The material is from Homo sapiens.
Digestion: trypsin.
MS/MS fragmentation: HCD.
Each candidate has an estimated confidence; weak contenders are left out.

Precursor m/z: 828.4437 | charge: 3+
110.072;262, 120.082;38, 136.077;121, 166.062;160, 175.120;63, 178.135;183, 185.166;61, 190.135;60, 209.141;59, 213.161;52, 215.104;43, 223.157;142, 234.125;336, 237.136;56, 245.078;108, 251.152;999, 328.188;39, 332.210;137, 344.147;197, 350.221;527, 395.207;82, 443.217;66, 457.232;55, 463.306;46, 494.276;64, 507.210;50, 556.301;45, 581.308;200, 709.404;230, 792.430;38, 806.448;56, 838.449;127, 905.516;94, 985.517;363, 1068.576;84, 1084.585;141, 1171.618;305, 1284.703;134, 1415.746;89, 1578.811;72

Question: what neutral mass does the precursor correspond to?
Take the m/z, subtract 1.00728, multiply what remains by 3, and you get 2482.309 Da.

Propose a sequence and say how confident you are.
LHVIVDEVYMLSVFEKSVGYR
Estimated probability: 0.99

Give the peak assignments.
- imm H, 110.072
- imm F, 120.082
- imm Y, 136.077
- y1, 175.120
- int. VI-28, 185.166
- int. HV-28, 209.141
- int. VI, 213.161
- int. VD, 215.104
- a2, 223.157
- int. HV, 237.136
- int. DE, 245.078
- b2, 251.152
- int. IVD, 328.188
- b3-18, 332.210
- int. VDE, 344.147
- b3, 350.221
- y3, 395.207
- int. VDEV, 443.217
- int. IVDE, 457.232
- b4, 463.306
- y4, 494.276
- int. DEVY, 507.210
- y5, 581.308
- y6, 709.404
- b7, 806.448
- y7, 838.449
- b8, 905.516
- y8, 985.517
- b9, 1068.576
- y9, 1084.585
- y10, 1171.618
- y11, 1284.703
- y12, 1415.746
- y13, 1578.811

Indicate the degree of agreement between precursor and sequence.
Error in ppm: +6.5 (calculated m/z 828.4383).